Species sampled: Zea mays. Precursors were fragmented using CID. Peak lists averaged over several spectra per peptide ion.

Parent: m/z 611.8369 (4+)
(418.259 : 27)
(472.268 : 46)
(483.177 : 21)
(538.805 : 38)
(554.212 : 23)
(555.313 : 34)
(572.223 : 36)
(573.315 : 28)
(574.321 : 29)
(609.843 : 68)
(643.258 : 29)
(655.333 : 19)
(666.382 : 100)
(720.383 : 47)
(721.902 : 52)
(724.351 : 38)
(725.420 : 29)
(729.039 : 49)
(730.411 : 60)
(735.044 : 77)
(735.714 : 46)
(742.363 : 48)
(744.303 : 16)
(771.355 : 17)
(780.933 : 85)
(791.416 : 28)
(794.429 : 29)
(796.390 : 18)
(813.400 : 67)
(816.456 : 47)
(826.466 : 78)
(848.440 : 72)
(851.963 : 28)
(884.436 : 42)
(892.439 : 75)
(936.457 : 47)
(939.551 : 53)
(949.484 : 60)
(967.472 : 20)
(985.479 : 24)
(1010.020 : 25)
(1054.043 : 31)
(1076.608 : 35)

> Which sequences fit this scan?
LKPSDGGSAATQLAAHLTGIHSAIK
Posterior probability: 0.99
Alternatives: none found

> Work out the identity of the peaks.
418.26  y4
538.81  y10(2+)
555.31  y5
574.32  y11(2+)
609.84  y12(2+)
655.33  b7
666.38  y13(2+)
721.90  y14-NH3(2+)
724.35  b8-H2O
725.42  y7
729.04  b23(3+)
730.41  y14(2+)
735.04  y23(3+)
742.36  b8
780.93  y15(2+)
813.40  b9
816.46  y16(2+)
826.47  y8
851.96  y17(2+)
884.44  b10
939.55  y9
967.47  b11-H2O
985.48  b11
1010.02  y21(2+)
1076.61  y10

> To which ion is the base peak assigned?
m/z 666.382 is due to y13(2+), that is, the last 13 residues (LAAHLTGIHSAIK), charge 2+.

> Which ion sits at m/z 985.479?
That's b11 at m/z 985.479, in other words the first 11 residues (LKPSDGGSAAT), charge 1+.

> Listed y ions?
y4, y5, y7, y8, y9, y10, y11, y12, y13, y14, y15, y16, y17, y21 and y23.

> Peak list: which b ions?
b7, b8, b9, b10, b11 and b23.